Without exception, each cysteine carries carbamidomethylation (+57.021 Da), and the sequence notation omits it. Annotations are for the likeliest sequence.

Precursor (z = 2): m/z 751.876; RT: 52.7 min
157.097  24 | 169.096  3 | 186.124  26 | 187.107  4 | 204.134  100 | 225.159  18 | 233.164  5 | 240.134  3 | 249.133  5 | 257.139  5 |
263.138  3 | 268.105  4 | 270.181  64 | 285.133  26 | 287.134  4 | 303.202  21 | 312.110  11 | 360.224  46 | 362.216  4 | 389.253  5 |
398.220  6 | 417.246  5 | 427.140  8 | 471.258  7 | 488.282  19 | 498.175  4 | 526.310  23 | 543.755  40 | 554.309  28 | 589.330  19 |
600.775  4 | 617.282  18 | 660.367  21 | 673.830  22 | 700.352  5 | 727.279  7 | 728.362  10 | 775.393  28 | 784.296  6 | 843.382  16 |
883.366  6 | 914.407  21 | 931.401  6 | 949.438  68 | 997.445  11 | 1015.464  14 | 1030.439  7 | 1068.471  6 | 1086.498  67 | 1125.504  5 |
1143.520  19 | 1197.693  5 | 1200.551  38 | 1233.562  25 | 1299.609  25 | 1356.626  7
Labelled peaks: y_2+ +GK at 204.134 | y_3+ +V at 303.202 | y_4+ +G at 360.224 | y_5+ +Q at 488.282 | y_6+ +T at 589.330 | y_7+ +A at 660.367 | y_8+ +D at 775.393 | b_6+ at 728.362 | b_7+ +D at 843.382 | b_9+ +AT at 1015.464 | b_10+ +Q at 1143.520 | b_11+ +G at 1200.551 | b_11++ at 600.775 | b_12+ +V at 1299.609 | b_13+ +G at 1356.626 | y_2-H2O+ at 186.124 | y_2-NH3+ at 187.107 | y_5-NH3+ at 471.258 | b_9-H2O+ at 997.445 | b_10-H2O+ at 1125.504 | int. GV at 157.097 | int. FH-CO at 257.139 | int. FH at 285.133 | int. TQG at 287.134 | int. LFH at 398.220
Best candidate: GILFHCDATQGVGK
How sure: secure
Mods: only the fixed ones; Formula: C65H103N19O20S; Calculated monoisotopic mass: 1501.7347 Da; Share of listed intensity explained: 50%; Cleavages seen: 8 of 13; Protein: Cysteine desulfurase IscS (iscS, A0ABM8QWA2); Location: 173-186; Precursor neutral mass: 1501.737 Da

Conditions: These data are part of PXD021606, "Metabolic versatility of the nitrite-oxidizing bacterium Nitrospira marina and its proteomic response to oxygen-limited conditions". In terms of species, the sample is from Nitrospira marina Nb-295. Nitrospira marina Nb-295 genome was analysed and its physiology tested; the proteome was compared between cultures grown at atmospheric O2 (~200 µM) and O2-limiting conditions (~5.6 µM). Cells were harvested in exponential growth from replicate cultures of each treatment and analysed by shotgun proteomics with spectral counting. Sample conditions: strain: Nb-295; material: cells. Protein cleavage by trypsin. The spectra were recorded on Q Exactive.